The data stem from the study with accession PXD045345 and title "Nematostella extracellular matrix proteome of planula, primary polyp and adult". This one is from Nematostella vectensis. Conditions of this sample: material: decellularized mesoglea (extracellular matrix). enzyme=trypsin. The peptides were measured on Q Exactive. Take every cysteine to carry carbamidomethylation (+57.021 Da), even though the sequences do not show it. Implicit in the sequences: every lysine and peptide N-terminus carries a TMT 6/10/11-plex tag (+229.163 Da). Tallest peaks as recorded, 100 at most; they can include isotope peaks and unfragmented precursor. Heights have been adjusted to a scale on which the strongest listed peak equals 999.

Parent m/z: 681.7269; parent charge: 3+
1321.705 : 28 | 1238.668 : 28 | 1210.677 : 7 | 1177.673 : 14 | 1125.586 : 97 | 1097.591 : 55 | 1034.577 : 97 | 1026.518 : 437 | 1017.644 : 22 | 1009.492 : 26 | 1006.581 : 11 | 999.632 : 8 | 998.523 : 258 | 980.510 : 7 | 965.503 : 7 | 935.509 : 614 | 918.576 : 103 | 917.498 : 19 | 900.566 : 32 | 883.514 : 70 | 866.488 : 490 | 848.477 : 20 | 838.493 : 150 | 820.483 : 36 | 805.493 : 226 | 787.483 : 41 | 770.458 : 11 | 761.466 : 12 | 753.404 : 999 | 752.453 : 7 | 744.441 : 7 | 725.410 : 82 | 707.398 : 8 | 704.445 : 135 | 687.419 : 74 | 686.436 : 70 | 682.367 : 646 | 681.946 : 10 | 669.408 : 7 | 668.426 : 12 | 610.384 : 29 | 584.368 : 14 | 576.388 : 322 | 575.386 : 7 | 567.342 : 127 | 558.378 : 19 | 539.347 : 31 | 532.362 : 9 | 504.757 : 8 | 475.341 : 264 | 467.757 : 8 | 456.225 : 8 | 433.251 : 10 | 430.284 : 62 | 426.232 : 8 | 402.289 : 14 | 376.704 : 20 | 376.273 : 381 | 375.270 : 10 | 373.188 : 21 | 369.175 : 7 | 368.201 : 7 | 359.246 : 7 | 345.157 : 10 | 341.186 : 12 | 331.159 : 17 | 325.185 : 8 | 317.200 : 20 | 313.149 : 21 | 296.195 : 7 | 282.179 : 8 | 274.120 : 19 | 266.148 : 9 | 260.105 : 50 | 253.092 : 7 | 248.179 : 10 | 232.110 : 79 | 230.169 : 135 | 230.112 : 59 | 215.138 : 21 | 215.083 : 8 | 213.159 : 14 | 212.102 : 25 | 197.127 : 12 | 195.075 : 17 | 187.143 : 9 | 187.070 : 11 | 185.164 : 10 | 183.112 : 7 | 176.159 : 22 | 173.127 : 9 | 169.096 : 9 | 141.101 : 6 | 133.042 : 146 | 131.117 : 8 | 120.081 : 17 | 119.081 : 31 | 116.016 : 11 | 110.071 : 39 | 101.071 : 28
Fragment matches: {"101.07": "Imm-Q", "110.07": "Imm-H", "133.04": "Imm-C(cam)", "185.16": "internal VL-CO", "187.07": "internal DA", "187.14": "internal LT-CO", "197.13": "internal LT-H2O", "212.10": "internal TQ-H2O", "213.16": "internal VL", "215.14": "internal LT", "230.11": "internal TQ", "230.17": "tag ion", "232.11": "internal CV-CO", "253.09": "internal HD", "260.11": "internal CV", "274.12": "internal LC", "313.15": "internal TQT-H2O", "317.20": "b1", "331.16": "internal TQT", "345.16": "internal ALC", "359.25": "y1-NH3", "368.20": "b5-H2O(2+)", "373.19": "internal LCV", "376.27": "y1", "402.29": "a2", "430.28": "b2", "475.34": "y2", "504.76": "b7-H2O(2+)", "539.35": "a3", "558.38": "y3-H2O", "567.34": "b3", "576.39": "y3", "686.44": "y4-H2O", "687.42": "y4-NH3", "704.45": "y4", "725.41": "a5", "753.40": "b5", "787.48": "y5-H2O", "805.49": "y5", "838.49": "a6", "848.48": "b6-H2O", "866.49": "b6", "900.57": "y6-H2O", "918.58": "y6", "998.52": "a7", "999.63": "y7-H2O", "1017.64": "y7", "1026.52": "b7", "1097.59": "a8", "1125.59": "b8", "1177.67": "y8", "1210.68": "a9", "1238.67": "b9", "1321.71": "b10-H2O"}
Peptide candidates:
1. SLHDALCVLTQTVK - secure
Theoretical neutral mass: 2042.1600 Da
Precursor error: -0.5 ppm
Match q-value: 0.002
Measured neutral mass: 2042.159 Da